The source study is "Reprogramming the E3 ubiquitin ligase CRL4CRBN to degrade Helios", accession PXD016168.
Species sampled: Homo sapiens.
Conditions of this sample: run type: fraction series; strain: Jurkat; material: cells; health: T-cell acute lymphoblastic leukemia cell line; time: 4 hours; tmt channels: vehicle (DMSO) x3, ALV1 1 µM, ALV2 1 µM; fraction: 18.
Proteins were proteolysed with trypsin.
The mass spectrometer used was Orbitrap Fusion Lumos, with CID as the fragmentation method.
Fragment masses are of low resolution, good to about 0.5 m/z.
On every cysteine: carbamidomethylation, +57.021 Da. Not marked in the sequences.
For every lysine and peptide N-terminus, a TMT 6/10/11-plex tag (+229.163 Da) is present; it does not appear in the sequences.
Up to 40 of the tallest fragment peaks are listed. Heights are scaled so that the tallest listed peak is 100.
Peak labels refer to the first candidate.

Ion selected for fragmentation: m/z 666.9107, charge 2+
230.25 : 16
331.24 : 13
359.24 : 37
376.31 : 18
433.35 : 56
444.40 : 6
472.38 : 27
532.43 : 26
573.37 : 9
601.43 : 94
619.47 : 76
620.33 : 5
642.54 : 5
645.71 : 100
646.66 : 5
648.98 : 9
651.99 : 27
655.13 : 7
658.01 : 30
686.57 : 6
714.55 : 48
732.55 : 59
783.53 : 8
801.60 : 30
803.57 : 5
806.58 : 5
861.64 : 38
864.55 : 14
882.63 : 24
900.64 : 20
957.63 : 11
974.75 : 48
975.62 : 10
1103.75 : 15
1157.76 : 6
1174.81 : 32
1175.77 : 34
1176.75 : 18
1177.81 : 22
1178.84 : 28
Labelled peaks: y1 at 376.31 | y2 at 433.35 | y3 at 532.43 | y4 at 619.47 | y5 at 732.55 | y6 at 861.64 | y7 at 974.75 | b1 at 359.24 | b2 at 472.38 | b3 at 601.43 | b4 at 714.55 | b5 at 801.60 | b6 at 900.64 | b7 at 957.63 | b5-H2O at 783.53 | b6-H2O at 882.63 | a1 at 331.24 | a2 at 444.40 | a3 at 573.37 | a4 at 686.57 | precursor-H2O²⁺ at 658.01 | y4 M+1 at 620.33 | y7 M+1 at 975.62
Suggested sequence: ELEISVGK, very strong, 99%
Modifications: only the fixed ones; Formula: C54[13C]8H107N11[15N]2O18; Theoretical neutral mass: 1331.8066 Da; Share of listed intensity explained: 67%; Cleavages seen: 7 of 7; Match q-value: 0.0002; Source protein: Histone acetyltransferase KAT6A (KAT6A, Q92794); Location: 808-815; Taxon: Homo sapiens; Observed mass: 1331.807 Da